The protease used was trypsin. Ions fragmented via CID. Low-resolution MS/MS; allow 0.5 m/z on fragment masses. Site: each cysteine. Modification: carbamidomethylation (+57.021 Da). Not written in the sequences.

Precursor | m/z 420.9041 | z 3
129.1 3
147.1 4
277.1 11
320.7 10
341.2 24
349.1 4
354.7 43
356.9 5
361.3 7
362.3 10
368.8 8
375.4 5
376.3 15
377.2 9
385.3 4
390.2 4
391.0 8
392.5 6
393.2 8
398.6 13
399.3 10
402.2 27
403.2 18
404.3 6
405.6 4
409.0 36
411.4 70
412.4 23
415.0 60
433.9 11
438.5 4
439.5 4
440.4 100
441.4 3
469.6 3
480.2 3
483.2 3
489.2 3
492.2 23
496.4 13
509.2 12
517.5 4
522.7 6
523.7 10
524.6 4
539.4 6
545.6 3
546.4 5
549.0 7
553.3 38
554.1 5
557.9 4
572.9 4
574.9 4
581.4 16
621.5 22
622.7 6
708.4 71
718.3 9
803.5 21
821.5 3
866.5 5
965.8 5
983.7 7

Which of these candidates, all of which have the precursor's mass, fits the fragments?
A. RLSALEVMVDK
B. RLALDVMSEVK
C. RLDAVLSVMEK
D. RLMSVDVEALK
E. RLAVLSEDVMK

E. Matched b and y ions per candidate: 8 for A, 7 for B, 7 for C, 4 for D and 17 for E.

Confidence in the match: 0.99
Annotated peaks: 147.1 is y1 | 277.1 is b5^2 | 320.7 is b6^2 | 341.2 is b3 | 354.7 is y6^2 | 376.3 is b7-H2O^2 | 385.3 is b7^2 | 411.4 is y7^2 | 415.0 is p-H2O^3 | 433.9 is b8-H2O^2 | 440.4 is b4 | 441.4 is b4 iso1 | 492.2 is y4 | 496.4 is y9^2 | 553.3 is b5 or y10^2 | 557.9 is b10^2 | 621.5 is y5 | 708.4 is y6 | 803.5 is y7-H2O | 821.5 is y7 | 866.5 is b8-H2O | 983.7 is b9